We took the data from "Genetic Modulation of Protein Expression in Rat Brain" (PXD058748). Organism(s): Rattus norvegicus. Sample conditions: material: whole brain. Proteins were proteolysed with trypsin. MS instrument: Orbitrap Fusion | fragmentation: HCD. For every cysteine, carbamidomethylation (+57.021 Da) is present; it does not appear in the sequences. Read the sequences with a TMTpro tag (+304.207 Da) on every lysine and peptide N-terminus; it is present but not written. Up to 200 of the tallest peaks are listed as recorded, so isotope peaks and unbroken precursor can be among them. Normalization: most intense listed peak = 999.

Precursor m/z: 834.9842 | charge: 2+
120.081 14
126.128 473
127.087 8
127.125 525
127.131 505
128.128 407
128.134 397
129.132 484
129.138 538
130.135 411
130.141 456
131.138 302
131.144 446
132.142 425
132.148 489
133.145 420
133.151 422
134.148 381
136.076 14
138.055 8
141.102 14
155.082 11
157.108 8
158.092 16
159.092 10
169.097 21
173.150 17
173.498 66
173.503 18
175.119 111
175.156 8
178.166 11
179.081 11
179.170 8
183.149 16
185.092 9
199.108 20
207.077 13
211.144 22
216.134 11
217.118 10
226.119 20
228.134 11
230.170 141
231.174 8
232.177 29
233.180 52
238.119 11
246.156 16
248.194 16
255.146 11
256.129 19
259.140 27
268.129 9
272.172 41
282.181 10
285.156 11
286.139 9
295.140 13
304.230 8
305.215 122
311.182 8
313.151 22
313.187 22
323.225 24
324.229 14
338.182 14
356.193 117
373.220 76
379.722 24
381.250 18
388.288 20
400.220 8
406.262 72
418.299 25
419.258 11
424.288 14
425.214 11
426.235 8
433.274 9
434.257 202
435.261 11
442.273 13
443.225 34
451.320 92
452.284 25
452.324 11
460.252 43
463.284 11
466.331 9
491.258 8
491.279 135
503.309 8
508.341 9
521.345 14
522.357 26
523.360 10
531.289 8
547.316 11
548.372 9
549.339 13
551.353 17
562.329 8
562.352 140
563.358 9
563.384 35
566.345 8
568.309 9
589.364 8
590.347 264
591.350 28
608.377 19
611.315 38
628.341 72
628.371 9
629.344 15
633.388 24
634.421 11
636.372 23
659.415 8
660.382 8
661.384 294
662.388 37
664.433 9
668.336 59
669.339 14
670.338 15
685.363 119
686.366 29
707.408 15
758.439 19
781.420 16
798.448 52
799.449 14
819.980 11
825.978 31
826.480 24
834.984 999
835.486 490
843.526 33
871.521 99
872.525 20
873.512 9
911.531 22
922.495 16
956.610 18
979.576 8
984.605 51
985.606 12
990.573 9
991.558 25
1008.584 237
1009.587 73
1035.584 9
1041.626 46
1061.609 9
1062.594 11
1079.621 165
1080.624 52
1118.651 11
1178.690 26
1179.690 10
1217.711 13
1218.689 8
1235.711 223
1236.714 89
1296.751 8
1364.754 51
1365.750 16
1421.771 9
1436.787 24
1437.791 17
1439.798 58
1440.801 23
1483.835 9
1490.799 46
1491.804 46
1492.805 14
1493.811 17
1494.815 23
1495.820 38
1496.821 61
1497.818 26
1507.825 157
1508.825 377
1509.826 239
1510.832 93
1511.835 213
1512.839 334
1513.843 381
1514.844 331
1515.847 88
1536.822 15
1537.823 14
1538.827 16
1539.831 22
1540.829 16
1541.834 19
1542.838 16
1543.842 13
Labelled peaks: y(1) +R (175.119); y(3) +PT (373.220); y(4) +S (460.252); y(5) +A (531.289); y(6) +P (628.341); y(7) +G (685.363); y(8) +L (798.448); y(9) +L (911.531); y(10) +P (1008.584); y(11) +A (1079.621); y(12) +V (1178.690); y(13) +G (1235.711); b(1) +E (434.257); b(2) +G (491.279); b(3) +V (590.347); b(4) +A (661.384); b(5) +P (758.439); b(6) +L (871.521); b(7) +L (984.605); b(8) +G (1041.626); b(11) +PAS (1296.751); y(1)-H2O (157.108); y(1)-NH3 (158.092); y(2)-NH3 (259.140); y(3)-NH3 (356.193); y(4)-NH3 (443.225); y(6)-NH3 (611.315); y(7)-NH3 (668.336); y(8)-NH3 (781.420); y(10)-H2O (990.573); y(10)-NH3 (991.558); y(11)-H2O (1061.609); y(11)-NH3 (1062.594); y(13)-H2O (1217.711); y(13)-NH3 (1218.689); a(1) (406.262); a(2) (463.284); a(3) (562.352); a(4) (633.388); a(6) (843.526); a(7) (956.610); p-H2O^2 (825.978); p^2 (834.984); internal GP-CO (127.087); internal AP-CO (141.102); internal GP (155.082); internal AP (169.097); internal PL-CO (183.149); internal SP (185.092); internal PT (199.108); internal PL (211.144); internal GPA (226.119); internal GVA (228.134); internal PAS-H2O (238.119); internal PAS (256.129); internal SPT-H2O (268.129); internal APL (282.181); internal SPT (286.139); internal GPAS (313.151); internal PLL (324.229); internal VAPL (381.250); internal PLLGPA (549.339); tag ion (305.215); reporter ion (126.128); reporter ion (127.125); reporter ion (127.131); reporter ion (128.128); reporter ion (128.134); reporter ion (129.132); reporter ion (129.138); reporter ion (130.135); reporter ion (130.141); reporter ion (131.138); reporter ion (131.144); reporter ion (132.142); reporter ion (132.148); reporter ion (133.145); reporter ion (133.151); reporter ion (134.148); b(1) isotope (435.261); a(3) isotope (563.358); b(3) isotope (591.350); y(6) isotope (629.344); b(4) isotope (662.388); y(7)-NH3 isotope (669.339); y(7) isotope (686.366); y(8) isotope (799.449); p-H2O^2 isotope (826.480); p^2 isotope (835.486); b(6) isotope (872.525); b(7) isotope (985.606); y(10) isotope (1009.587); y(11) isotope (1080.624); y(12) isotope (1179.690); y(13) isotope (1236.714)
ID: EGVAPLLGPASPTR
Estimated confidence: 0.99
Monoisotopic mass: 1667.9531 Da
Precursor mass error: +0.4 ppm
Share of listed intensity explained: 75%
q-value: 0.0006
From protein: Inositol-trisphosphate 3-kinase B (Itpkb, P42335)
Location: 237-250
Protein's organism: Rattus norvegicus